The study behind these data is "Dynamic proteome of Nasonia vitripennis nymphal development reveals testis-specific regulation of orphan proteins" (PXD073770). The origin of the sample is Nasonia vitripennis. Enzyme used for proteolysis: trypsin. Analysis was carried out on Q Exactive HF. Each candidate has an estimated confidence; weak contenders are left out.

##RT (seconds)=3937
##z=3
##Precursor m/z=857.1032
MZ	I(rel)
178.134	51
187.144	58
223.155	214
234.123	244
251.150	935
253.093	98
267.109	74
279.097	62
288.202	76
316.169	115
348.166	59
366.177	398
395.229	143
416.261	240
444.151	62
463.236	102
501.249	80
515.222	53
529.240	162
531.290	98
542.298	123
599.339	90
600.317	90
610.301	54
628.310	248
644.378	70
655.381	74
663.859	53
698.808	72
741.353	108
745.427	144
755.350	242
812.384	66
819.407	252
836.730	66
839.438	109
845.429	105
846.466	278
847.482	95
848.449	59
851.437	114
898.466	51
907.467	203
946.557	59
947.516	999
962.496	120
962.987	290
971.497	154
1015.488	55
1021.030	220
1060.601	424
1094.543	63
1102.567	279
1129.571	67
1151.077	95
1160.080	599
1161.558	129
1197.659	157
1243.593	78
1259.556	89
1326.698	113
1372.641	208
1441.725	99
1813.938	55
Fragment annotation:
ion	m/z
a2	223.155
b2	251.150
internal HD	253.093
internal EH	267.109
internal DY	279.097
y2	288.202
b3-18	348.166
b3	366.177
y3	416.261
a4	501.249
internal HDYV	515.222
b4	529.240
y4	531.290
y10^2	599.339
a5	600.317
b5-18	610.301
b5	628.310
y5	644.378
y11^2	663.859
y6	745.427
b13^2	755.350
y21^3	819.407
y7	846.466
precursor-17^3	851.437
y16-18^2	898.466
y16^2	907.467
y8	947.516
y17-18^2	962.496
y17-17^2	962.987
y17^2	971.497
b9	1015.488
y18^2	1021.030
y9	1060.601
y19^2	1102.567
y20-18^2	1151.077
y20^2	1160.080
y10	1197.659
b11	1243.593
y11	1326.698
b12	1372.641
y12	1441.725
y16	1813.938
Likeliest peptide: LHDYVQTGTLDEHITTTIDQIR [high, 99%]
Modified residues: none
Chemical formula: C111H177N31O39
Matched intensity: 80%
Taxon: Nasonia vitripennis